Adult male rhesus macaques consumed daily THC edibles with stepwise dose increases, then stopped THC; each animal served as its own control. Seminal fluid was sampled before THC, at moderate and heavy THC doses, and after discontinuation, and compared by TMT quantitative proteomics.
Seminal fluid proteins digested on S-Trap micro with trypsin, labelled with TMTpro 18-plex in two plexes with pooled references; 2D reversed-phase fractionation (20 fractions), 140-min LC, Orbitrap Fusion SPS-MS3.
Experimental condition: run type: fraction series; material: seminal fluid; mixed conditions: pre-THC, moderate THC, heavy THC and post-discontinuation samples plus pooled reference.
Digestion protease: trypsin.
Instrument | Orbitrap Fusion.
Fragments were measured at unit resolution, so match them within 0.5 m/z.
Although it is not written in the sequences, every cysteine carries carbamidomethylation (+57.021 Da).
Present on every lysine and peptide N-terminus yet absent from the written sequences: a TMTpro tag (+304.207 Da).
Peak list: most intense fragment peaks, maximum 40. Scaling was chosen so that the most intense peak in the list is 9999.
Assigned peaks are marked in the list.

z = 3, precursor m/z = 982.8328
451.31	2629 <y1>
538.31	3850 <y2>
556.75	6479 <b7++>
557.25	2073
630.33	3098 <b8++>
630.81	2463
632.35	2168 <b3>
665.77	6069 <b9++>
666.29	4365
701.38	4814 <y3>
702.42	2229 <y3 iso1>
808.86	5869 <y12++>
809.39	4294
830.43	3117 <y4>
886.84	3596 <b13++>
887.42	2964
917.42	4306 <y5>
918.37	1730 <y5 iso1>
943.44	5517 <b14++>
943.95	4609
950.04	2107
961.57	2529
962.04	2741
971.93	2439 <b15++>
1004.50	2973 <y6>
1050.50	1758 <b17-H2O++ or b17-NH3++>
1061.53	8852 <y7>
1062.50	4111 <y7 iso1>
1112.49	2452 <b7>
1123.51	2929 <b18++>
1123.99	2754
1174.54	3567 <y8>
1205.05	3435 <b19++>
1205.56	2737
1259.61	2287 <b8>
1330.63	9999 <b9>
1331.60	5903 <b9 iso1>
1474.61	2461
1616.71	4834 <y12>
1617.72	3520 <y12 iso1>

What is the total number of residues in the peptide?
A total of 21 residues.

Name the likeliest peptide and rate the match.
IVDHDLDFAPDTELGSSEYSK (confidence 99%)

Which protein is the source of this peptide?
Lactoperoxidase (EGK_08576, G7NHR9), residues 223 to 243; number of other genes with the same peptide: 1.